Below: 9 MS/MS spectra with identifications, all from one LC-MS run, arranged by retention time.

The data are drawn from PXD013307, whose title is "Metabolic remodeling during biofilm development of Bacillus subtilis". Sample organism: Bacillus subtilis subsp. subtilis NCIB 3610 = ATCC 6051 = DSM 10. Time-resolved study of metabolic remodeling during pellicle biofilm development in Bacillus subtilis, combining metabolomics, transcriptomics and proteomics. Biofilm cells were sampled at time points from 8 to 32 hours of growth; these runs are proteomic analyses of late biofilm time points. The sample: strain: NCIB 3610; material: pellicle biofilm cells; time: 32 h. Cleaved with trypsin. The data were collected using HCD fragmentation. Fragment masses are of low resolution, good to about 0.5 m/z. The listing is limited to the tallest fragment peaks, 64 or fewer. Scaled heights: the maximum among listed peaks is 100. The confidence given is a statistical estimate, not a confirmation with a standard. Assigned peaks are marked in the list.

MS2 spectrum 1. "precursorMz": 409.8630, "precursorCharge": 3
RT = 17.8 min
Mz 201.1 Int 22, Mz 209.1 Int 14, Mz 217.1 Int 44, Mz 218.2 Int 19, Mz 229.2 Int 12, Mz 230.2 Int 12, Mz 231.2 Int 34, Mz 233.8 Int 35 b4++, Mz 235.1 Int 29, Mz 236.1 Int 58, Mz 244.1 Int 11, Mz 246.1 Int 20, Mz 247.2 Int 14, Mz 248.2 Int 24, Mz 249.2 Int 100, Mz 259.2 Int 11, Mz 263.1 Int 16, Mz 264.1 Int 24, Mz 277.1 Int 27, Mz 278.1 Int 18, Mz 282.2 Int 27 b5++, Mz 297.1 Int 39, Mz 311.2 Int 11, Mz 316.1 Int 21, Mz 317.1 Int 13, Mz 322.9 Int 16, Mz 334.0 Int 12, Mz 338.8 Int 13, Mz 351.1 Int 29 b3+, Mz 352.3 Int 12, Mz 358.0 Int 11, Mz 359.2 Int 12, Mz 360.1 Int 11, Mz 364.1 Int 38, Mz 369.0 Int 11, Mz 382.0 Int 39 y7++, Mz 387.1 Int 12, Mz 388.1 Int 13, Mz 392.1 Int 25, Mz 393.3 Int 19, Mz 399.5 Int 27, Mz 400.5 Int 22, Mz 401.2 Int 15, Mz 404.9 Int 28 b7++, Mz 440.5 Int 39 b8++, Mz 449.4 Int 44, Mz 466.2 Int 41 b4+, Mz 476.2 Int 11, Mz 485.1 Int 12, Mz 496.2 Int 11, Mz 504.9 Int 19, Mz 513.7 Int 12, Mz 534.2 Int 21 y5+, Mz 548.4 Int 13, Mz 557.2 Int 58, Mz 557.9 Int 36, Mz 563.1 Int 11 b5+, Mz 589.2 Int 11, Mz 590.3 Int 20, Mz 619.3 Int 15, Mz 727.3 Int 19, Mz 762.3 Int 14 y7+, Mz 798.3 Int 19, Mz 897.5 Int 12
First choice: RGHDPMNAAMK
Certainty: almost certain, 99%
Other possibilities: none close
Protein: Probable 3-hydroxyacyl-CoA dehydrogenase (fadN, O32178); Neutral mass: 1226.567 Da; Stretches of unproven order: R1-H3, A9-K11

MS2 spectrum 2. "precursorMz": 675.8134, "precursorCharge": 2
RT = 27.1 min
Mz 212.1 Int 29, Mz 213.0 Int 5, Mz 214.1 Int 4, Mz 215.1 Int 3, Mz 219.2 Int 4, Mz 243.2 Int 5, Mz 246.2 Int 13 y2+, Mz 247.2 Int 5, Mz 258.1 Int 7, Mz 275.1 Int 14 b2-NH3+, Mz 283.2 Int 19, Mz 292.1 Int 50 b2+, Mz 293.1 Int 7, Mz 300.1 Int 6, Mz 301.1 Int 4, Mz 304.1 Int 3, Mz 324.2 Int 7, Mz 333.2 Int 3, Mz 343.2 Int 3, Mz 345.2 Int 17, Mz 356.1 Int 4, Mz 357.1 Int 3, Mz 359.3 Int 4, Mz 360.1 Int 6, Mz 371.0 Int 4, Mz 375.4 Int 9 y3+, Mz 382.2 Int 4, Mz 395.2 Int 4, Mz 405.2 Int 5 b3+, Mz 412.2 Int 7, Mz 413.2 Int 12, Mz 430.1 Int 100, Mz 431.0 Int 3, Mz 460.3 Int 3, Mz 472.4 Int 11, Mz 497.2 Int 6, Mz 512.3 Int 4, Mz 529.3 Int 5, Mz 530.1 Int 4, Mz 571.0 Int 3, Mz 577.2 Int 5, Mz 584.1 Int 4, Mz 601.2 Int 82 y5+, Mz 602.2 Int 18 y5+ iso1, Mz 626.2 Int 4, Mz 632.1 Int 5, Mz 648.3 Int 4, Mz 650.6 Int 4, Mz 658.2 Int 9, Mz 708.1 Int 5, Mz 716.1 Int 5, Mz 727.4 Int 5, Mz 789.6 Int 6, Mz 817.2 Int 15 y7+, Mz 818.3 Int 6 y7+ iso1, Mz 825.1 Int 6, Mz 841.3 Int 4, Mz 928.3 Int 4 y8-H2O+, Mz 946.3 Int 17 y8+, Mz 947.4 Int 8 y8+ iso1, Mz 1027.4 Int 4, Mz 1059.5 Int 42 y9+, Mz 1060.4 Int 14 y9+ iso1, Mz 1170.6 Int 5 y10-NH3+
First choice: YQLETDPEEAR
Certainty: almost certain, 99%
Other possibilities: none close
Protein: Chromosome partition protein Smc (smc, P51834); Neutral mass: 1349.612 Da; Stretches of unproven order: Y1-Q2, T5-D6, P7-E8, A10-R11

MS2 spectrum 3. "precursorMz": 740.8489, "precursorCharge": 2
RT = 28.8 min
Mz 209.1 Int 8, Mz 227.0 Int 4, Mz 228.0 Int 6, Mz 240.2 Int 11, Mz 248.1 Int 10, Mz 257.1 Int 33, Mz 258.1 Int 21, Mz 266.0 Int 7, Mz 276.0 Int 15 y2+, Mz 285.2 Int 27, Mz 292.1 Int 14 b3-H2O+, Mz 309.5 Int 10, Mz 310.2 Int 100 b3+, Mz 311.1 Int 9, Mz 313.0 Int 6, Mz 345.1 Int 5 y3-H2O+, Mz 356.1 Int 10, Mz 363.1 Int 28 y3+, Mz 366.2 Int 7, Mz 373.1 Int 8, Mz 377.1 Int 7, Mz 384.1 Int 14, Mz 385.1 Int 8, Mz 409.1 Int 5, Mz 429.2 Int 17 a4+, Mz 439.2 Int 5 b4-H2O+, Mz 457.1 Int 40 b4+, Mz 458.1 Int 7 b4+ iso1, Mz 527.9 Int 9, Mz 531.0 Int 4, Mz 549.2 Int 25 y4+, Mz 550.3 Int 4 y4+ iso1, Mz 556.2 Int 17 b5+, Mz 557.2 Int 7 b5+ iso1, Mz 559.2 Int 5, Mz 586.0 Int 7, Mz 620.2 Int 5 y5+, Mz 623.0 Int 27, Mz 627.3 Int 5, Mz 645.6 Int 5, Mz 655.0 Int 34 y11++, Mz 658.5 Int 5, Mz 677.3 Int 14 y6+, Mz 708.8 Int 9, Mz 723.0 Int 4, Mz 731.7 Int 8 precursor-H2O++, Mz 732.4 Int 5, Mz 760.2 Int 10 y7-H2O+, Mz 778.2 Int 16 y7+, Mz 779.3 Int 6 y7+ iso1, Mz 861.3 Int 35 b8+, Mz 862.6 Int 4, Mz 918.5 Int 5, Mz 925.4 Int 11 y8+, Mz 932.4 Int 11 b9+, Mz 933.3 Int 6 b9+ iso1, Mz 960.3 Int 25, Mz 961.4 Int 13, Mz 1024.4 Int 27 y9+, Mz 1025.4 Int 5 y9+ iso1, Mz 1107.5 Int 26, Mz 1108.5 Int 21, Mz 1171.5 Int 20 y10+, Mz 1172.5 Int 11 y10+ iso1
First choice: TAHFVM[Oxidation]TGAWSEK
Certainty: almost certain, 99%
Other possibilities: none close
Protein: Phosphoserine aminotransferase (serC, P80862); Neutral mass: 1479.683 Da; Stretches of unproven order: T1-A2, E12-K13

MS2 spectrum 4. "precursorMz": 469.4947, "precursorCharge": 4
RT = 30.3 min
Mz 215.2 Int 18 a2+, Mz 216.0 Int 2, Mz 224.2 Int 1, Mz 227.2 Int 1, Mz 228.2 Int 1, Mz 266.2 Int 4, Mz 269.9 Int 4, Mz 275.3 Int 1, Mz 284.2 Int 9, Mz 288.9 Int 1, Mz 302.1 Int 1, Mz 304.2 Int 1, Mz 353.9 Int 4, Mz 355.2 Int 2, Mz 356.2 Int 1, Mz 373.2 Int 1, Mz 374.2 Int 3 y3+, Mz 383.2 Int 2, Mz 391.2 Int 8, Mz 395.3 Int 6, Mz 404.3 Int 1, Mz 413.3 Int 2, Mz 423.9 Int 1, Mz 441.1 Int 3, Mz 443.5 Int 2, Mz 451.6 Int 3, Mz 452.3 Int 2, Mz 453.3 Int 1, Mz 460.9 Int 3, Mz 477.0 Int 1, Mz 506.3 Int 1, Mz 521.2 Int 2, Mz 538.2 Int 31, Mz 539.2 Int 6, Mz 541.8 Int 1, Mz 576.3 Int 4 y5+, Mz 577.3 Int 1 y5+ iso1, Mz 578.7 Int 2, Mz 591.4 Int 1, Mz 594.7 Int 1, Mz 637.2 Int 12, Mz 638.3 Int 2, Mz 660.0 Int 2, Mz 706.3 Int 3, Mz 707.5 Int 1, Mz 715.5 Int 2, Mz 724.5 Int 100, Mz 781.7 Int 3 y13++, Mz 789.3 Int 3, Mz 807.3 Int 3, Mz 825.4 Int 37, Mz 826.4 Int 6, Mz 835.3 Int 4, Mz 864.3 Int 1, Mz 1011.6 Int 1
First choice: ELADQYHLETVSDVKK
Certainty: highly likely, 90%
Other possibilities: none close
Protein: Choline-binding protein (opuBC, Q45462); Neutral mass: 1873.950 Da; Stretches of unproven order: E1-A3, D4-V11, S12-D13, V14-K16

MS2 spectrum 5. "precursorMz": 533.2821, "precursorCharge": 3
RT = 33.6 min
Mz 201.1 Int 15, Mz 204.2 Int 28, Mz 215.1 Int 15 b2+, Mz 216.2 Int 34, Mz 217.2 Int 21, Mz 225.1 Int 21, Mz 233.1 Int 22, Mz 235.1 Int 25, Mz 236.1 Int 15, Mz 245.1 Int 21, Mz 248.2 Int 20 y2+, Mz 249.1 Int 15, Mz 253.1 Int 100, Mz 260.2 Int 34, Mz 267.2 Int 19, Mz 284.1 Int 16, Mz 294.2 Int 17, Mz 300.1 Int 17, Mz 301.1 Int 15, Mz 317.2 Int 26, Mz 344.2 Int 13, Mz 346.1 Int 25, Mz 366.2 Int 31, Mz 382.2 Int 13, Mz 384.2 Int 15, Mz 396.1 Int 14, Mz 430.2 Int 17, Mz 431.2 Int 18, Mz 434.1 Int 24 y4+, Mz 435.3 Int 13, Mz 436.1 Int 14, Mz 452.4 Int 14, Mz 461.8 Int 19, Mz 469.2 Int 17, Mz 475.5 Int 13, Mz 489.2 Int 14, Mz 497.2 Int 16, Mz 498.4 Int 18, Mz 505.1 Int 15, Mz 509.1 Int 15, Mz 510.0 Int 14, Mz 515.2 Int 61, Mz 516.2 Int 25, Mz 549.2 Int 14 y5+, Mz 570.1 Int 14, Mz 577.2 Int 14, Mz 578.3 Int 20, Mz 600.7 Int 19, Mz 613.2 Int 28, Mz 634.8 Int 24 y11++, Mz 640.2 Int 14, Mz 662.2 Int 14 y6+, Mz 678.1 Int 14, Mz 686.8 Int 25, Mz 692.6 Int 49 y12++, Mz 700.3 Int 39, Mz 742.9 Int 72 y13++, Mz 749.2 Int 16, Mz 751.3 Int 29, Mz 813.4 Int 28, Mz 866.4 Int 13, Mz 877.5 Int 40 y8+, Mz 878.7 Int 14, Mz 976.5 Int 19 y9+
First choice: LTDEYVSKIDSVTK
Certainty: almost certain, 99%
Other possibilities: none close
Protein: Ribosome-recycling factor (frr, P81101); Neutral mass: 1596.824 Da; Stretches of unproven order: E4-Y5, S7-K8, S11-V12, T13-K14

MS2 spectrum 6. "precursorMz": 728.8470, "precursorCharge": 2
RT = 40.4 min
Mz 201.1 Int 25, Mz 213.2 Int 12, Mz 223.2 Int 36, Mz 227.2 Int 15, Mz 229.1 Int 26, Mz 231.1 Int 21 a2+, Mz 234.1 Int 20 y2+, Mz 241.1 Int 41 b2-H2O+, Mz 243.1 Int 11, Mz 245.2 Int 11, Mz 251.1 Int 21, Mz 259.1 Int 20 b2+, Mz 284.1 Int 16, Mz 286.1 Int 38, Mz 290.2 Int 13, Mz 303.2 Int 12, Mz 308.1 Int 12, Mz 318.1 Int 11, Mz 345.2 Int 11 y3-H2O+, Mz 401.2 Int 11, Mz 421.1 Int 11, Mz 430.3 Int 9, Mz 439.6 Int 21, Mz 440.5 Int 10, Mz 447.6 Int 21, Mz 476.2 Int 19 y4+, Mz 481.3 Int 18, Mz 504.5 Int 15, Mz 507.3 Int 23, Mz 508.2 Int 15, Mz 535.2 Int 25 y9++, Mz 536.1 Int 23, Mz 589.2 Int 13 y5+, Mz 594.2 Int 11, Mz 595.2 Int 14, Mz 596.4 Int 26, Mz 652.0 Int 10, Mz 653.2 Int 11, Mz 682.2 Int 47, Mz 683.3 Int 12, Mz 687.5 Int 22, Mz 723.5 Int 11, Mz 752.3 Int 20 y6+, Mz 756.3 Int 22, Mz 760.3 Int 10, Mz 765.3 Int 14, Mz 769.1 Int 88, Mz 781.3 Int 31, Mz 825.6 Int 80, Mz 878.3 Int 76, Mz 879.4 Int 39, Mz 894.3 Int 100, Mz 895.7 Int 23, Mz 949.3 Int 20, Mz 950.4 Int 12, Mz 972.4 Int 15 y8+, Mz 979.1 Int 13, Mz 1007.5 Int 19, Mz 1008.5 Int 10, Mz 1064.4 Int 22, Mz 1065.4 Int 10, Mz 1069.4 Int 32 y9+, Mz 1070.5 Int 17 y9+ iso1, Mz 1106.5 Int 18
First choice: EEEPGYYLLESK
Certainty: highly likely, 90%
Other possibilities: none close
Protein: Putative lipoprotein YvcA (yvcA, O06965); Neutral mass: 1455.679 Da; Stretches of unproven order: G5-Y6, L9-E10, S11-K12

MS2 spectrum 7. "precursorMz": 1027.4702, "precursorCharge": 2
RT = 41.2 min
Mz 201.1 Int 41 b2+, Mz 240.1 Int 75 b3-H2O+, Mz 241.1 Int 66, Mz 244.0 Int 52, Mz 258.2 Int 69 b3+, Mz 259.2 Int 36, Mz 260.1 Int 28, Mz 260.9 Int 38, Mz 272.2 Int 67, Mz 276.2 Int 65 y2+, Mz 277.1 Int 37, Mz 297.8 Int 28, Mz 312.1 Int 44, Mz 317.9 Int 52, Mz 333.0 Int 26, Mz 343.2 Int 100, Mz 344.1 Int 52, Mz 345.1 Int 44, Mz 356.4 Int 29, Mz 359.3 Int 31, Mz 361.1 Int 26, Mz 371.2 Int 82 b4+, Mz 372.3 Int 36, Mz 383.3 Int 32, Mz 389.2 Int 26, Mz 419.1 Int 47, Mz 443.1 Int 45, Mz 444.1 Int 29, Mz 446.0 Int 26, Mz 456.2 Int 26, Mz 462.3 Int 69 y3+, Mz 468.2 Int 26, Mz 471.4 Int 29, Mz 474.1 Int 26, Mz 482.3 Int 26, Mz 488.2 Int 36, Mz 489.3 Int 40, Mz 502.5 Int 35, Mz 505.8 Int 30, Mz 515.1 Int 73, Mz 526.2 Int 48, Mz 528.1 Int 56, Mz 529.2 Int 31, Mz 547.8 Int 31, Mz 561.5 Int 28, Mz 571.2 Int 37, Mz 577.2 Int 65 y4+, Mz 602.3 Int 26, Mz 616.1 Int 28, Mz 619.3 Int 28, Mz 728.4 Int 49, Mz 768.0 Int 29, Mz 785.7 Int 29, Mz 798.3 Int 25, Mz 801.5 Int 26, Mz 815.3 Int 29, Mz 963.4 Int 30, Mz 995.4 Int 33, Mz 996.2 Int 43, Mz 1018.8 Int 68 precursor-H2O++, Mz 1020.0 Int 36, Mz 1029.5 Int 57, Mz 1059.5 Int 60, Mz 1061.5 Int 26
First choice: VTGIFQPAEQGSM[Oxidation]DDWTR
Certainty: highly likely, 90%
Other possibilities: none close
Protein: Polyketide synthase PksM (pksM, P40872); Neutral mass: 2052.926 Da; Stretches of unproven order: V1-T2, F5-D14, T17-R18

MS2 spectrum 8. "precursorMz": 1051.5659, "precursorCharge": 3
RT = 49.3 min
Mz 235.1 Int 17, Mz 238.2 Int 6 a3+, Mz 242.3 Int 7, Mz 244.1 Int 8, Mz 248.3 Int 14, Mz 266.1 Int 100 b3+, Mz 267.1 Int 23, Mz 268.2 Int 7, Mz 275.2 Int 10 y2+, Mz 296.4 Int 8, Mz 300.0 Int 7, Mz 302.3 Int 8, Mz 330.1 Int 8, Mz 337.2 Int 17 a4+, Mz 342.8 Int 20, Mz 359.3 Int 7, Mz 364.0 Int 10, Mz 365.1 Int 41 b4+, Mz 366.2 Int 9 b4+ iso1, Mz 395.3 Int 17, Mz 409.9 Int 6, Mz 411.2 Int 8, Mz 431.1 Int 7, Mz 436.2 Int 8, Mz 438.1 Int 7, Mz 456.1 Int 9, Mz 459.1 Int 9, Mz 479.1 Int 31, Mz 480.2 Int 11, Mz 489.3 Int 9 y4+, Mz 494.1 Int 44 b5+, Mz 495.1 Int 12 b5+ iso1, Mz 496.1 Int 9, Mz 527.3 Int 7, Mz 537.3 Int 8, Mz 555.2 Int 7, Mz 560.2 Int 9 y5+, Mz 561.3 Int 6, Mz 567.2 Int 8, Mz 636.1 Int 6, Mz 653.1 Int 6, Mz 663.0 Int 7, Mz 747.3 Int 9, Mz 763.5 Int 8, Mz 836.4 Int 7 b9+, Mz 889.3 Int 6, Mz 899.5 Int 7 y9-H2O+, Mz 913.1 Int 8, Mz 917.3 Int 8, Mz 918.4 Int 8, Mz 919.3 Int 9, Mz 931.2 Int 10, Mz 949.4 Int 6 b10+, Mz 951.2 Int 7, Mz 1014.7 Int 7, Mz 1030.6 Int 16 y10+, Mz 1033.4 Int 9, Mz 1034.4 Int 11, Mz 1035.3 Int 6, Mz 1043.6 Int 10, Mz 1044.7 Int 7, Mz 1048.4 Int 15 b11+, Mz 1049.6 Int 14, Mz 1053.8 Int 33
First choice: GHAVEPSASLVPHEDPSLLWINSGVATLKK
Certainty: highly likely, 90%
Other possibilities: none close
Protein: Alanine--tRNA ligase (alaS, O34526); Neutral mass: 3151.676 Da; Stretches of unproven order: G1-A3, P6-S9, P12-W20, I21-V25, T27-L28

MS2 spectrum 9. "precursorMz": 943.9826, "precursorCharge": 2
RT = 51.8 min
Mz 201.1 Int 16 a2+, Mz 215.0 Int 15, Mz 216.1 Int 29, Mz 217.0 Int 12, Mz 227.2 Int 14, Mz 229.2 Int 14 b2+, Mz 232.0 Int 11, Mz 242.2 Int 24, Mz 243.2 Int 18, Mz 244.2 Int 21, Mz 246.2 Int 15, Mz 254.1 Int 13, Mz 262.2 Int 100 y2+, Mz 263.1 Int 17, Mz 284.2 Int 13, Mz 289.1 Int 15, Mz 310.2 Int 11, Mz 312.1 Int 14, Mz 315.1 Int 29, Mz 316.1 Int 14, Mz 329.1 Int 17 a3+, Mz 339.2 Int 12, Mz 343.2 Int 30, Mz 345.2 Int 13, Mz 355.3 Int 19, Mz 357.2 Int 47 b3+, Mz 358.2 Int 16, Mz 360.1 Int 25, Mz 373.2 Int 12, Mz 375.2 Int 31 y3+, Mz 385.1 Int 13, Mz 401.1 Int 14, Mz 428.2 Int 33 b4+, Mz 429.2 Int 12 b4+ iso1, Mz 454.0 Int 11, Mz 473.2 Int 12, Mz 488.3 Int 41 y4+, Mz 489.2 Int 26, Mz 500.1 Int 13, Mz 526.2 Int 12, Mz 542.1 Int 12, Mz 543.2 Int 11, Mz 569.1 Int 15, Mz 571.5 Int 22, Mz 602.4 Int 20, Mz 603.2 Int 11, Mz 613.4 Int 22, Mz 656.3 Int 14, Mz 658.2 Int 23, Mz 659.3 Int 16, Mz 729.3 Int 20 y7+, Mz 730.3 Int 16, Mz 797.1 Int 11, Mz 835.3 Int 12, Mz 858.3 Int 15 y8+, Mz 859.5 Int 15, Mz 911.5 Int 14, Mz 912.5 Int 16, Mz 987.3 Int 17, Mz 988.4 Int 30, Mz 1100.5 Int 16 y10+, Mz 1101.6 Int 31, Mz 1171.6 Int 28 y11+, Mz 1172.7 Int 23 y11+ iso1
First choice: IDQAC[Carbamidomethyl]QALEEAGILIKD
Certainty: almost certain, 99%
Other possibilities: none close
Protein: Transcription repressor NadR (nadR, P39667); Neutral mass: 1885.951 Da; Stretches of unproven order: I1-D2, C5-Q6, L8-E9, A11-I13, K16-D17